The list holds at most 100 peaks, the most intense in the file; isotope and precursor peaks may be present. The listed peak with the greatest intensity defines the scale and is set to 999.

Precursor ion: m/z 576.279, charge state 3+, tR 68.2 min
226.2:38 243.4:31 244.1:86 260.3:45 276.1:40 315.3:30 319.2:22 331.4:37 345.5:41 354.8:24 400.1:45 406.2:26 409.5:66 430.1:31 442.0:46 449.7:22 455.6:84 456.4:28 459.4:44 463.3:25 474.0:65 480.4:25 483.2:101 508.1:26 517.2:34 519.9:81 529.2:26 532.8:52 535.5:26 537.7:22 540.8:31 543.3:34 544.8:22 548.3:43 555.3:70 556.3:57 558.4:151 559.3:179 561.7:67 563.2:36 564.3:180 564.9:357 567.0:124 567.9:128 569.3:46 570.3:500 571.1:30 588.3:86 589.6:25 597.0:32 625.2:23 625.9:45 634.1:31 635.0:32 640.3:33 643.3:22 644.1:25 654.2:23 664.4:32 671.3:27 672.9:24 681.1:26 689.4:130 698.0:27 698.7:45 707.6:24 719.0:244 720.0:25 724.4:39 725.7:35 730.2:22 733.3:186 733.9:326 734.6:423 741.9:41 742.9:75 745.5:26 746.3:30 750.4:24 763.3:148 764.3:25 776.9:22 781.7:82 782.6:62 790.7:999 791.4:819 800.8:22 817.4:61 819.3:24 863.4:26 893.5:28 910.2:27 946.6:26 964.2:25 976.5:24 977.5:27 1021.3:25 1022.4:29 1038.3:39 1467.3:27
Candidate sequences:
1. NEADSFVFQTEQALK | 99%
Mods: none
Calculated mass: 1725.8210 Da
Explained intensity: 34%
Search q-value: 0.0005
Protein: Chaperone protein DnaK (dnaK, A0A1M5Z975)
Position in protein: 510-524
Taxon: Butyrivibrio fibrisolvens
Measured neutral mass: 1725.815 Da
Order taken from the database: N1-E2, A3-D4
Fragment matches: 244.1 is b2, 260.3 is y2, 331.4 is y3, 430.1 is b4, 455.6 is b8++, 459.4 is y4, 483.2 is y8++, 517.2 is b5, 519.9 is b9++, 588.3 is y5, 664.4 is b6, 671.3 is y6-H2O, 689.4 is y6, 733.3 is y13-H2O++, 734.6 is b13++, 763.3 is b7, 764.3 is b7 isotope, 781.7 is b14-H2O++, 790.7 is b14++, 817.4 is y7

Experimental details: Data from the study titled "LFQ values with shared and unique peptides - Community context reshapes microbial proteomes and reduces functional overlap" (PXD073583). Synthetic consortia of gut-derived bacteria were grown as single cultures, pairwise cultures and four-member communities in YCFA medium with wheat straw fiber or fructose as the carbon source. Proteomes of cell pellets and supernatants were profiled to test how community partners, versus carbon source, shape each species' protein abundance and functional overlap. Experimental condition: medium: YCFA medium. Peptides were produced with trypsin as the protease. For these spectra the fragmentation method was CID. Fragment m/z values are accurate only to about 0.5.